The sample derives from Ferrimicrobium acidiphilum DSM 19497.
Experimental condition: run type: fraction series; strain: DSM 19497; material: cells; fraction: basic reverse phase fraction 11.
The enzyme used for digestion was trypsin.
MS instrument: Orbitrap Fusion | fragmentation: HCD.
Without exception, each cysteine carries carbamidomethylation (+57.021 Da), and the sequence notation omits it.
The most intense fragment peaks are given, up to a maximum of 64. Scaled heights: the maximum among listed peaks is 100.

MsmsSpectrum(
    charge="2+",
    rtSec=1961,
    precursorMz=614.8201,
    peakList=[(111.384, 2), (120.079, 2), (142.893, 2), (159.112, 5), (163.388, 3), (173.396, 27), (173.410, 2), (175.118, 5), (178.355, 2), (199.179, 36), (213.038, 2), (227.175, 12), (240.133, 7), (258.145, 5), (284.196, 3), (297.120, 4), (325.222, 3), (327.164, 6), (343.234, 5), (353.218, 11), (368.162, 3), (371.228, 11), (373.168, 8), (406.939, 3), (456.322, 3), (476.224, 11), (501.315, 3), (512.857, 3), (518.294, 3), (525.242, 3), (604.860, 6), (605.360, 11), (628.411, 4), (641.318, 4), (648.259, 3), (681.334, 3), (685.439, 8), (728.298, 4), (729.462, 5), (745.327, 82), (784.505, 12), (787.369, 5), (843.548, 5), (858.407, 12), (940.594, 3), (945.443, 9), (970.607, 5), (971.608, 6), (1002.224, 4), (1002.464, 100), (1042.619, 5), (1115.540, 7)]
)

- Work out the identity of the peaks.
  175.118 [y1] | 476.224 [y3] | 745.327 [y6] | 373.168 [y6++] | 858.407 [y7] | 945.443 [y8] | 1002.464 [y9] | 1115.540 [y10] | 227.175 [b2] | 284.196 [b3] | 371.228 [b4] | 728.298 [y6-NH3] | 353.218 [b4-H2O] | 199.179 [a2] | 343.234 [a4] | 240.133 [int. IGS-H2O] | 258.145 [int. IGS]

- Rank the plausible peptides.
    IIGSLPGDWDR	99%

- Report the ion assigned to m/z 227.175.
  The peak at m/z 227.175 is assigned to b2, which represents the first 2 residues (II), charge 1+.